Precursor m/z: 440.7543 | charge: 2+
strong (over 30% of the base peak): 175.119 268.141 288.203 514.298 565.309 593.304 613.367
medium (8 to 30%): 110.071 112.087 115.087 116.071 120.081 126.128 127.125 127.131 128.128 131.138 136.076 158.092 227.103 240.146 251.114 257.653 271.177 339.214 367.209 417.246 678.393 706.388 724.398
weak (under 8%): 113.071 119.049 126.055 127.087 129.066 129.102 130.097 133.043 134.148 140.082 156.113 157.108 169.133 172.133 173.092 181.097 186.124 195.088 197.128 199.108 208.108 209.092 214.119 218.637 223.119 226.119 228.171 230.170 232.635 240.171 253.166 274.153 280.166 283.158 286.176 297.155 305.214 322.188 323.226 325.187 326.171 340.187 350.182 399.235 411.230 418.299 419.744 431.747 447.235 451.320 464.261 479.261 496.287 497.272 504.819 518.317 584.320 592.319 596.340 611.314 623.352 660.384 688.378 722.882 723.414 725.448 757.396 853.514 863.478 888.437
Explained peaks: 175.119 (y1 +R), 288.203 (y2 +L), 417.246 (y3 +E), 514.298 (y4 +P), 257.653 (y4++), 613.367 (y5 +V), 268.141 (b2 +(-17.03)-QR), 367.209 (b3 +V), 464.261 (b4 +P), 232.635 (b4++), 593.304 (b5 +E), 297.155 (b5++), 706.388 (b6 +L), 157.108 (y1-H2O), 158.092 (y1-NH3), 271.177 (y2-NH3), 399.235 (y3-H2O), 496.287 (y4-H2O), 497.272 (y4-NH3), 596.340 (y5-NH3), 251.114 (b2-NH3), 350.182 (b3-NH3), 447.235 (b4-NH3), 688.378 (b6-H2O), 240.146 (a2), 339.214 (a3), 565.309 (a5), 678.393 (a6), 431.747 (parent-H2O++), 169.133 (internal VP-CO), 197.128 (internal VP), 199.108 (internal PE-CO), 209.092 (internal PE-H2O), 227.103 (internal PE), 326.171 (internal VPE), 340.187 (internal PEL), 112.087 (immonium R-NH3)
Rank 1: (-17.03)-QRVPELR
Match confidence: 0.99
Mods: cyclisation to pyroglutamate on the N-terminus; Theoretical neutral mass: 879.4927 Da; Precursor error: +1.6 ppm; Explained intensity: 71%; Source protein: Solute carrier family 12 member 3 (Slc12a3, P59158); Position in protein: 682-688; Organism: Mus musculus; Observed mass: 879.494 Da; Order taken from the database: Q1-R2

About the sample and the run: Organisms in this study: Acyrthosiphon pisum and Mus musculus. The sample: material: tissue membrane protein fraction (pooled TMT mix of six tissues); tmt channels: kidney, heart, brain, liver, brown adipose tissue, white adipose tissue (2 replicates each), tissue mixture; extract: SDC-ACE enriched de-palmitoylated peptides; method: TMTpro labelling, high pH RP fractionation, Orbitrap Exploris 480, HCD; fraction: high pH fraction 03. Digestion enzyme: trypsin. Ions fragmented via HCD.